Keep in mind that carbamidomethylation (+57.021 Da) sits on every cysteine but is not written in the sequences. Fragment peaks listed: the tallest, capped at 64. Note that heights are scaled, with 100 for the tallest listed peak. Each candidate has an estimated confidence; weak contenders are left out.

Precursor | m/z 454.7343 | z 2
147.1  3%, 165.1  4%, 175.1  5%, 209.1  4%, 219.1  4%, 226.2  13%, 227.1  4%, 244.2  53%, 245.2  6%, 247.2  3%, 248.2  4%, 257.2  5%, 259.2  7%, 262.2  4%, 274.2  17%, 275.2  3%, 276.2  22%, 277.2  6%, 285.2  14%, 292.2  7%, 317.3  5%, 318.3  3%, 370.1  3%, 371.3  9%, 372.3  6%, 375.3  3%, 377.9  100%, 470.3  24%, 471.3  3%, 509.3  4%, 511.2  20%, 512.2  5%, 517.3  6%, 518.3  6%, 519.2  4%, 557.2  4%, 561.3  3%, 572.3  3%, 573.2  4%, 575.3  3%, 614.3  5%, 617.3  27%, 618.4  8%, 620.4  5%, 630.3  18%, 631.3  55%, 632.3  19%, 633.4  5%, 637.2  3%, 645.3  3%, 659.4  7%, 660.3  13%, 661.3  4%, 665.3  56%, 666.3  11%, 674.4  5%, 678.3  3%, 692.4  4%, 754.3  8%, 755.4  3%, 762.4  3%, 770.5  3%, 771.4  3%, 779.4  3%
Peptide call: GPHFPEPK (0.98)
Mods: none
Theoretical neutral mass: 907.4552 Da
Share of listed intensity explained: 50%
Bonds covered: 5 of 7
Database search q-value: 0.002
Source protein: Orotate phosphoribosyltransferase (pyrE, Q6MP84)
Protein's organism: Bdellovibrio bacteriovorus
Residues the ladder does not order: G1-P2, P5-E6
Assignments:
147.1  3% y1, 165.1  4% ?, 175.1  5% ?, 209.1  4% ?, 219.1  4% ?, 226.2  13% y2-H2O, 227.1  4% ?, 244.2  53% y2, 245.2  6% ?, 247.2  3% ?, 248.2  4% ?, 257.2  5% ?, 259.2  7% ?, 262.2  4% ?, 274.2  17% b3-H2O, 275.2  3% ?, 276.2  22% ?, 277.2  6% ?, 285.2  14% ?, 292.2  7% b3, 317.3  5% ?, 318.3  3% ?, 370.1  3% ?, 371.3  9% ?, 372.3  6% ?, 375.3  3% ?, 377.9  100% y6++, 470.3  24% y4, 471.3  3% y4 isotope, 509.3  4% ?, 511.2  20% ?, 512.2  5% ?, 517.3  6% ?, 518.3  6% b5-H2O, 519.2  4% ?, 557.2  4% ?, 561.3  3% ?, 572.3  3% ?, 573.2  4% ?, 575.3  3% ?, 614.3  5% ?, 617.3  27% y5, 618.4  8% y5 isotope, 620.4  5% ?, 630.3  18% ?, 631.3  55% ?, 632.3  19% ?, 633.4  5% ?, 637.2  3% ?, 645.3  3% ?, 659.4  7% ?, 660.3  13% ?, 661.3  4% ?, 665.3  56% b6, 666.3  11% b6 isotope, 674.4  5% ?, 678.3  3% ?, 692.4  4% ?, 754.3  8% y6, 755.4  3% y6 isotope, 762.4  3% b7, 770.5  3% ?, 771.4  3% ?, 779.4  3% ?

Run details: Recorded for this sample: organism: Bdellovibrio bacteriovorus; material: cells; extract: sucrose gradient top fraction (soluble cytosolic proteins); method: LTQ Orbitrap Velos, CID, 120 min stepped gradient. Digestion protease: trypsin. The method of fragmentation was CID. The fragment scans are low resolution (about ±0.5 m/z).